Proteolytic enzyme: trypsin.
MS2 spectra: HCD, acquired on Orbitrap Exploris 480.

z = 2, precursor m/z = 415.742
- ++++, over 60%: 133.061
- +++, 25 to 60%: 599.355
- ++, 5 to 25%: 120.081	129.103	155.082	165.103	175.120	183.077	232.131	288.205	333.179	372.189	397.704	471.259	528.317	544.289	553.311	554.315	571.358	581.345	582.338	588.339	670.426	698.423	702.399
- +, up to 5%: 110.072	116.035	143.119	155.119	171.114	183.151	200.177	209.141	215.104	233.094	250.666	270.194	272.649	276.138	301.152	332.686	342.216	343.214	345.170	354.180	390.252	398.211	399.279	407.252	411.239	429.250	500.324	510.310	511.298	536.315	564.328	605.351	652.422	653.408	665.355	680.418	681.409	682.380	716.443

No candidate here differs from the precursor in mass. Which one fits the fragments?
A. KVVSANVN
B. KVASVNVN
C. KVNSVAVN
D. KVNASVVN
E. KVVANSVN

KVNSVAVN, choice C.

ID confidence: 98%
Peak identities:
| m/z | ion |
|---|---|
| 133.061 | y1 |
| 232.131 | y2 |
| 342.216 | b3 |
| 429.250 | b4 |
| 528.317 | b5 |
| 599.355 | b6 |
| 698.423 | b7 |
| 116.035 | y1-NH3 |
| 215.104 | y2-NH3 |
| 471.259 | y5-H2O |
| 411.239 | b4-H2O |
| 510.310 | b5-H2O |
| 581.345 | b6-H2O |
| 680.418 | b7-H2O |
| 200.177 | a2 |
| 500.324 | a5 |
| 571.358 | a6 |
| 670.426 | a7 |
| 143.119 | internal VA-CO |
| 171.114 | internal VA |
| 301.152 | internal VNS |
| 372.189 | internal NSVA |